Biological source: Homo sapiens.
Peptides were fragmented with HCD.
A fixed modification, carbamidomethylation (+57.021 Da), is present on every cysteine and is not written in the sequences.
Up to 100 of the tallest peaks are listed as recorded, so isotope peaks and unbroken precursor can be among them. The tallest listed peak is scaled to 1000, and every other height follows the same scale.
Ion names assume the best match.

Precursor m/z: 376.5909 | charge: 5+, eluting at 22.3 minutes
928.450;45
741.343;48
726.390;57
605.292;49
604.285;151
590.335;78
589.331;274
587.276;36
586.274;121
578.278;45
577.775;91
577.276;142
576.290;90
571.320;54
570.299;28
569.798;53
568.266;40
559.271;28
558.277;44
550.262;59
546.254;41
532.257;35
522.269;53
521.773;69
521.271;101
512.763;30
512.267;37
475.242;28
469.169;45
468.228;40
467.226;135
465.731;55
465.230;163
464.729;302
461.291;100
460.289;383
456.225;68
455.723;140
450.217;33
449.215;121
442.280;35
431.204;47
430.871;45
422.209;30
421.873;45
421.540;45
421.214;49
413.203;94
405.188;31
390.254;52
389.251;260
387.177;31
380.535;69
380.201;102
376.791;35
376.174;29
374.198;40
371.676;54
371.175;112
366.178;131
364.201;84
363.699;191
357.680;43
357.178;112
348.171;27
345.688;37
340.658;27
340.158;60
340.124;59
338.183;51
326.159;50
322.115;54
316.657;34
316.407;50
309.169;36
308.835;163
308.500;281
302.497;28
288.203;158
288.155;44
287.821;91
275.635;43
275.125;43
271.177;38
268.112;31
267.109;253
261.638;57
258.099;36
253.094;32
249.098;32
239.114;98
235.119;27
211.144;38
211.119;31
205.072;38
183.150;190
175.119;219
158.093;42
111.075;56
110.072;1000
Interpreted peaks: 175.12 = y1 +R, 288.20 = y2 +L, 389.25 = y3 +T, 460.29 = y4 +A, 589.33 = y5 +E, 726.39 = y6 +H, 363.70 = y6^2, 421.21 = y7^2 +D, 928.45 = y8 +S, 464.73 = y8^2, 577.28 = b10^2, 430.87 = b11^3 +H, 158.09 = y1-NH3, 271.18 = y2-NH3, 442.28 = y4-H2O, 571.32 = y5-H2O, 455.72 = y8-H2O^2, 568.27 = b10-H2O^2, 211.12 = internal TH-CO, 235.12 = internal HP, 239.11 = internal TH, 249.10 = internal HE-H2O, 253.09 = internal DH, 267.11 = internal HE, 275.13 = internal HH, 322.12 = internal SDH-H2O, 338.18 = internal HVT, 340.12 = internal SDH, 376.17 = internal THH, 469.17 = internal SDHE, 475.24 = internal HVTH, 110.07 = Imm-H, 111.08 = Imm-H M+1, 268.11 = internal HE M+1, 364.20 = y6^2 M+1, 390.25 = y3 M+1, 431.20 = b11^3 M+1, 456.23 = y8-H2O^2 M+1, 461.29 = y4 M+1, 465.23 = y8^2 M+1, 465.73 = y8^2 M+2, 577.78 = b10^2 M+1, 578.28 = b10^2 M+2, 590.34 = y5 M+1
Likeliest peptide: [Acetyl]-THVTHHPVSDHEATLR
Est. probability: 0.99
Other contenders: none in contention
Modifications: acetylation on the N-terminus; Formula: C80H123N27O26; Calculated monoisotopic mass: 1877.9133 Da; Precursor error: +2.6 ppm; Share of listed intensity explained: 58%; Bonds covered: 8 of 15; Order not shown by the fragments: T1-V8